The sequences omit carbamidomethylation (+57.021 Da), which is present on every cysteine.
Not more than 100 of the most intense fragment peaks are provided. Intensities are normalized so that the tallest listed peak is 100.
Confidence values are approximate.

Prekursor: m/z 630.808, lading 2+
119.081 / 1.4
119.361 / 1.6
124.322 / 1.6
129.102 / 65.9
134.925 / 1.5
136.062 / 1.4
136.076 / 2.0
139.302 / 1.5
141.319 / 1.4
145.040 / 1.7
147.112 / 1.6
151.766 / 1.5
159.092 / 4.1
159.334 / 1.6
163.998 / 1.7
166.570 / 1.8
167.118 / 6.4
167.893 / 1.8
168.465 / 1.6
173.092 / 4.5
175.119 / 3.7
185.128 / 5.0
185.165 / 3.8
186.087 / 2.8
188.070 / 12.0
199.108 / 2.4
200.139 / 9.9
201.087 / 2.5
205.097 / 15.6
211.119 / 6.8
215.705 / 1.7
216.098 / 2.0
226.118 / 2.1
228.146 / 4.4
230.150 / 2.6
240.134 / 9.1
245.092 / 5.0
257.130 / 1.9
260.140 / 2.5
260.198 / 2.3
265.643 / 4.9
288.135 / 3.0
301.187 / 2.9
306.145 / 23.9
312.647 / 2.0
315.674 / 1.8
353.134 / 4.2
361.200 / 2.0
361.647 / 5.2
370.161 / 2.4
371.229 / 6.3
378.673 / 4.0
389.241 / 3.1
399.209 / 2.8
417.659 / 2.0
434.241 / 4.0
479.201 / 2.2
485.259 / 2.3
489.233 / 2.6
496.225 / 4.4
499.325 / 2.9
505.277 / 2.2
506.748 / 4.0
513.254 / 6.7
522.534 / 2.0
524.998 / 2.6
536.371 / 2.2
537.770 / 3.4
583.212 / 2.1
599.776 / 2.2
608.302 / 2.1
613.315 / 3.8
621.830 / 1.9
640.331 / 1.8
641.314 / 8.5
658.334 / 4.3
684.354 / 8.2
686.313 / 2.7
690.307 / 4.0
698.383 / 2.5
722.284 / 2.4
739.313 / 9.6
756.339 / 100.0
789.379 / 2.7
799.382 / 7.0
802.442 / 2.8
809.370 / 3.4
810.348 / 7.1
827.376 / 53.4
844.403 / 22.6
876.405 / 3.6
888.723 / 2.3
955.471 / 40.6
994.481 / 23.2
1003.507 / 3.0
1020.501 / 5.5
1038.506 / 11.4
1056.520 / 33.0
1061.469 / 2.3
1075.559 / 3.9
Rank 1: ARGNNQDAKTW [secure]
Mods: none
Elemental formula: C52H81N19O18
Explained intensity: 58%
Bond coverage: 8 of 10
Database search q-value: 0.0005
Residues whose order the peaks leave open: A1-R2, G3-N4
Fragment assignments: y1+ at 205.097, y2+ at 306.145, y3+ at 434.241, y4+ at 505.277, b2+ at 228.146, b4+ at 399.209, b5+ at 513.254, b5++ at 257.130, b6+ at 641.314, b7+ at 756.339, b7++ at 378.673, b8+ at 827.376, b9+ at 955.471, b10+ at 1056.520, y2-H2O+ at 288.135, y7-H2O+ at 844.403, b2-NH3+ at 211.119, b5-NH3+ at 496.225, b6-NH3++ at 312.647, b7-NH3+ at 739.313, b7-NH3++ at 370.161, b8-H2O+ at 809.370, b8-NH3+ at 810.348, b10-H2O+ at 1038.506, a5+ at 485.259, a6+ at 613.315, a8+ at 799.382, internal AK at 200.139, internal KT at 230.150, internal AKT at 301.187, immonium W at 159.092

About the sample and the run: The biological material was derived from Caenorhabditis elegans. Conditions of this sample: strain: syp-4::ha(ie29); gfp::cosa-1(meIs8); genotype: HA-tagged SYP-4, GFP-tagged COSA-1; material: meiotic nuclei from germline; time: young adult (48 hours after L1); medium: peptone-enriched nematode growth medium with E. coli OP50; treatment: bait: anti-HA antibody (SYP-4::HA); extract: anti-HA immunoprecipitation, in-gel digestion. The proteins were cleaved with chymotrypsin.